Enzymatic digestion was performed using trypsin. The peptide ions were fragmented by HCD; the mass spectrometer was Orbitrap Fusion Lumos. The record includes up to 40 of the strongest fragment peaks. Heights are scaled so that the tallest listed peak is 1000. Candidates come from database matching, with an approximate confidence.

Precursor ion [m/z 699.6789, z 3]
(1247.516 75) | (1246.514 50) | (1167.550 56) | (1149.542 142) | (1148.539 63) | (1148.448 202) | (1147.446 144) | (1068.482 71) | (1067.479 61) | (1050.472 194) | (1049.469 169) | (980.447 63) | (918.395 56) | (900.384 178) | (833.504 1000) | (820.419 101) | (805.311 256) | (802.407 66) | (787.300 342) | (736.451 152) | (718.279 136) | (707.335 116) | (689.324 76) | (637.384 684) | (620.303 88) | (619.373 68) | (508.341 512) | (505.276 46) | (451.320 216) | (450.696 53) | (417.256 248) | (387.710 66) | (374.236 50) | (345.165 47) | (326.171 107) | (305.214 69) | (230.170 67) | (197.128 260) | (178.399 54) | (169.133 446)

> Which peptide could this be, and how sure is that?
(tmtpro)-S(ph)MDSLC(cam)SVPVEGK(tmtpro) (prob. 0.99)

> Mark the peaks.
169.133: int VP-28
197.128: int VP
305.214: tag ion
326.171: int PVE
417.256: y5^2
451.320: y1
505.276: b2-98
508.341: y2
619.373: y3-18
620.303: b3-98
637.384: y3
707.335: b4-98
718.279: b3
736.451: y4
787.300: b4-18
805.311: b4
820.419: b5-98
833.504: y5
900.384: b5-18
918.395: b5
980.447: b6-98
1067.479: b7-98
1068.482: b7-98 13C
1147.446: b7-18
1148.448: b7-18 13C
1246.514: b8-18
1247.516: b8-18 13C